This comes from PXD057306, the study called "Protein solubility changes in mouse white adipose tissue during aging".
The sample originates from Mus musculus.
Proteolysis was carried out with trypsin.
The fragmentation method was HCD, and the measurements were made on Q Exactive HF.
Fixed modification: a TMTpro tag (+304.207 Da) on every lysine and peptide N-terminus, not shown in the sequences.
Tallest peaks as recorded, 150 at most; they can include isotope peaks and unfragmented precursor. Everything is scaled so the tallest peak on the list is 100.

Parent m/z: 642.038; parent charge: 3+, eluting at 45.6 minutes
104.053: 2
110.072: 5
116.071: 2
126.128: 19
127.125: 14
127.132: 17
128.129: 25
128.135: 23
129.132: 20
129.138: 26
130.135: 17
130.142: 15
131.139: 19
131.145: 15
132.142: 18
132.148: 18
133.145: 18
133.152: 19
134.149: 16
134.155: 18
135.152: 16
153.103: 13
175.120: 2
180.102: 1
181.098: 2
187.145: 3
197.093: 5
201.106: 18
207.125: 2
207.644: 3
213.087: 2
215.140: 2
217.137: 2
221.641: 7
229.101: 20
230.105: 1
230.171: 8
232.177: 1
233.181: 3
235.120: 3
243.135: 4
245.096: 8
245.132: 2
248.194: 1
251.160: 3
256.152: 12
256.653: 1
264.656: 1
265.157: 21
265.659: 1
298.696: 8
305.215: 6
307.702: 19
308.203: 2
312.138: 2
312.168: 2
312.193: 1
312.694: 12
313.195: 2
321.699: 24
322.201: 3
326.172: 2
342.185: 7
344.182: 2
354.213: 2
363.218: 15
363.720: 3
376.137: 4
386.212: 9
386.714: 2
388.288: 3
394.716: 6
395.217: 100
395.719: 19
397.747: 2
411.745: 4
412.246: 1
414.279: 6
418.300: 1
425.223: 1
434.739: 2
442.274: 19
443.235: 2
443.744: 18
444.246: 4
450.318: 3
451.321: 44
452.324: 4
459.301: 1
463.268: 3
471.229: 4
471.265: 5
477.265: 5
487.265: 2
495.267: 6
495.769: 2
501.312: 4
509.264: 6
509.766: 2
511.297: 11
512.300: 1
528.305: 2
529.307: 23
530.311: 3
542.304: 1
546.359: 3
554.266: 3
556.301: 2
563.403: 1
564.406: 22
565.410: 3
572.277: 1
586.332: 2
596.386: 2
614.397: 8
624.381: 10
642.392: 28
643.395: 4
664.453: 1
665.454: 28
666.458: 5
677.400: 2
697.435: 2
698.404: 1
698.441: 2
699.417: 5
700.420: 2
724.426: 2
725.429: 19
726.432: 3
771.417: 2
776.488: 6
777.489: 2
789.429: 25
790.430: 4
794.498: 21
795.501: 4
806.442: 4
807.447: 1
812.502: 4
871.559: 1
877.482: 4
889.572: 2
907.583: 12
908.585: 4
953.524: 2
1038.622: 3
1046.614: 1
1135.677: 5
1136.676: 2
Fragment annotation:
104.053,immonium M
110.072,immonium H
126.128,tag reporter
127.125,tag reporter
127.132,tag reporter
128.129,tag reporter
128.135,tag reporter
129.132,tag reporter
129.138,tag reporter
130.135,tag reporter
130.142,tag reporter
131.139,tag reporter
131.145,tag reporter
132.142,tag reporter
132.148,tag reporter
133.145,tag reporter
133.152,tag reporter
134.149,tag reporter
134.155,tag reporter
135.152,tag reporter
187.145,internal TL-CO
201.106,internal PM-CO
215.140,internal TL
217.137,internal ML-CO
221.641,b1++
229.101,internal PM
230.105,internal PM iso1
243.135,internal LE
245.096,internal M[+15.9949]P
245.132,internal ML
256.152,b2-H2O++
256.653,b2-H2O++ iso1
265.157,b2++
265.659,b2++ iso1
305.215,tag ion
312.694,b3-H2O++
313.195,b3-H2O++ iso1
321.699,b3++
322.201,b3++ iso1
326.172,internal LET-H2O
342.185,internal PML
344.182,internal LET
376.137,internal M[+15.9949]PM
386.212,b4-H2O++
386.714,b4-H2O++ iso1
395.217,b4++
395.719,b4++ iso1
414.279,a1
434.739,b5-H2O++
442.274,b1
443.744,b5++
444.246,b5++ iso1
451.321,y1
452.324,y1 iso1
471.229,internal PMLE
501.312,a2
509.264,b6++
509.766,b6++ iso1
511.297,b2-H2O
512.300,b2-H2O iso1
529.307,b2
530.311,b2 iso1
564.406,y2
565.410,y2 iso1
572.277,internal PMLET
614.397,a3
624.381,b3-H2O
665.454,y3
666.458,y3 iso1
698.404,y9++
725.429,b4-CH4SO
726.432,b4-CH4SO iso1
771.417,b4-H2O
776.488,y4-H2O
777.489,y4-H2O iso1
789.429,b4
790.430,b4 iso1
794.498,y4
795.501,y4 iso1
889.572,y5-H2O
907.583,y5
908.585,y5 iso1
953.524,b6-CH4SO
1038.622,y6
1135.677,y7
1136.676,y7 iso1
ID: HSLM[+15.9949]PMLETLK
Match probability: 0.99
Theoretical neutral mass: 1923.0819 Da | Explained intensity: 81% | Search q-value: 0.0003 | Protein match: Apolipoprotein A-I (Apoa1, Q00623) | Protein positions: 237-247 | Taxon: Mus musculus | Precursor neutral mass: 1923.092 Da